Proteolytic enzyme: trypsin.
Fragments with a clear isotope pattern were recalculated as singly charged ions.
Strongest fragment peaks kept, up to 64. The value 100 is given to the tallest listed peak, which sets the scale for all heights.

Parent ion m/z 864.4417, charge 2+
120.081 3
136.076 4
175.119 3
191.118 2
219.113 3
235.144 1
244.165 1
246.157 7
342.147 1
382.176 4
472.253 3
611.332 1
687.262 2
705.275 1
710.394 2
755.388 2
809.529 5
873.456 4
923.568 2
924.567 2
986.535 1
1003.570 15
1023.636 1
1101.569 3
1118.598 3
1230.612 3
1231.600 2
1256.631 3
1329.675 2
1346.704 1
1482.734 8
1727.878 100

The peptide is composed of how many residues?
14 residues in total.

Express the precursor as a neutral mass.
Applying (m/z − 1.00728) × 2 yields 1726.869 Da.

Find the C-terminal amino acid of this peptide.
R, that is, arginine.

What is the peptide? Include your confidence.
AFYVEDLYVRPEAR - 0.99

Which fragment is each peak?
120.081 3 immonium F
136.076 4 immonium Y
175.119 3 y1
191.118 2 a2
219.113 3 b2
235.144 1 ?
244.165 1 ?
246.157 7 y2
342.147 1 ?
382.176 4 b3
472.253 3 y4
611.332 1 y5-NH3
687.262 2 ?
705.275 1 ?
710.394 2 y6-NH3
755.388 2 y12++
809.529 5 ?
873.456 4 y7-NH3
923.568 2 ?
924.567 2 ?
986.535 1 y8-NH3
1003.570 15 y8
1023.636 1 ?
1101.569 3 y9-NH3
1118.598 3 y9
1230.612 3 y10-NH3
1231.600 2 ?
1256.631 3 b10
1329.675 2 y11-NH3
1346.704 1 y11
1482.734 8 b12
1727.878 100 parent

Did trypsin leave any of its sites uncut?
The peptide contains none.

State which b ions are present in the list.
b2, b3, b10 and b12.